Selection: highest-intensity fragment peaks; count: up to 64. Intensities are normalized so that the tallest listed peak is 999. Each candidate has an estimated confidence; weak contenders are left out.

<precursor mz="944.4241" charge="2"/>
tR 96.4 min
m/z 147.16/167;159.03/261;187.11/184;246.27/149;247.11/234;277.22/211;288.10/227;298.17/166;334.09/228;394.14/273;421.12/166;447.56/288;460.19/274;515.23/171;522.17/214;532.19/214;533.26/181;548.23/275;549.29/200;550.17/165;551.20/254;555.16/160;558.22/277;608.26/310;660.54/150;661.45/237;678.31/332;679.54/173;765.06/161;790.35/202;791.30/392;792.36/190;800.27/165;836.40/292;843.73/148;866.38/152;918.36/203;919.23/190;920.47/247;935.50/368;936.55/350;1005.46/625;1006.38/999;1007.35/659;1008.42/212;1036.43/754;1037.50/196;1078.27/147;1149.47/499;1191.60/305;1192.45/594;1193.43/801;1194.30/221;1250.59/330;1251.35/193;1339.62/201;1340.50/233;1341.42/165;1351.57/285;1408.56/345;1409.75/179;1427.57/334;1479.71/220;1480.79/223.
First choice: EGFESFWSQLEQDSAK
Conf.: 99%
Precursor mass error: +0.7 ppm | Intensity explained: 26% | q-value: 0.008 | Observed mass: 1886.834 Da
Fragment matches: 147.16 y(1) | 187.11 b(2) | 288.10 y(3)-NH3 | 334.09 b(3) | 522.17 a(5) | 532.19 b(5)-H2O | 548.23 y(5) | 790.35 y(7) | 918.36 y(8) | 935.50 p-H2O²⁺ | 1005.46 y(9) | 1191.60 y(10) | 1193.43 b(10)-H2O | 1194.30 b(10)-H2O iso1 | 1340.50 b(11) | 1341.42 b(11) iso1

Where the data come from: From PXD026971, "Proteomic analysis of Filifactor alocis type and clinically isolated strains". In terms of species, the sample is from Filifactor alocis. Cleaved with trypsin. Instrument used: Orbitrap Fusion. Fragmentation used: HCD. Fragment masses are of low resolution, good to about 0.5 m/z.